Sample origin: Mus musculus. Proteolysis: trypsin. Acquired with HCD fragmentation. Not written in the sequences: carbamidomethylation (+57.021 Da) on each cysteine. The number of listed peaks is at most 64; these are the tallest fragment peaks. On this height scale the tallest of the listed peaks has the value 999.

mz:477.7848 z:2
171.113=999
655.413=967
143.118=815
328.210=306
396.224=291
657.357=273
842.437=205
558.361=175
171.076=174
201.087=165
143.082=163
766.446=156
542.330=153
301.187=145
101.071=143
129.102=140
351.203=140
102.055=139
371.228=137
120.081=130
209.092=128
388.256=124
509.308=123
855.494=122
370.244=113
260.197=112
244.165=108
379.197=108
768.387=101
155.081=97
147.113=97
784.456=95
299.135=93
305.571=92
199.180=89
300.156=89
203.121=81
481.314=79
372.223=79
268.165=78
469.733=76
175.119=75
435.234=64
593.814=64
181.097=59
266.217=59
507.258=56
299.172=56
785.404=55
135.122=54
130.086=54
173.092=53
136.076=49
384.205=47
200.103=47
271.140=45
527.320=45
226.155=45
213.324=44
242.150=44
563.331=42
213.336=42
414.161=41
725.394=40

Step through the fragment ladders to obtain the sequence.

The precursor ion (m/z 477.7848, charge 2+) has a neutral mass of 953.555 Da.

y-ion series, C-terminus onward, starting at 19.018 (water plus a proton):
y1 147.113: +128.095 = K
y2 260.197: +113.084 = L/I
y3 388.256: +128.059 = Q
y5 558.361: +170.105 = a gap consistent with A + V, or G + L/I
y6 655.413: +97.052 = P
y7 784.456: +129.043 = E
y8 855.494: +71.038 = A
What remains between the final y ion and the whole peptide (MH+)? 99.07 = V

b ladder, starting at 1.007 for a proton, read from the N-terminus:
b2 171.113: +170.106 = a gap consistent with A + V, or G + L/I
b3 300.156: +129.043 = E

The steps fix VAEP<170.105>QLK, where a mass stands for residues that they leave open. Read L as L or I.

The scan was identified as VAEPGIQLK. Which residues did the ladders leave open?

The gap of 170.105 is GI, calculated 170.106.
The peptide's calculated mass is 953.555 Da.

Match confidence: firm, 99%
Annotation:
y1	147.113
y2	260.197
y3	388.256
y5	558.361
y6	655.413
y6++	328.210
y7	784.456
y8	855.494
b2	171.113
b3	300.156
y1-H2O	129.102
y1-NH3	130.086
y3-H2O	370.244
y3-NH3	371.228
y7-H2O	766.446
b4-H2O	379.197
a2	143.118
int PG	155.081
int AE-CO	173.092
int AE	201.087
int IQ	242.150
int PGI	268.165
int GIQ	299.172
int PGIQ	396.224
int PGIQL	509.308
immonium Q	101.071
immonium E	102.055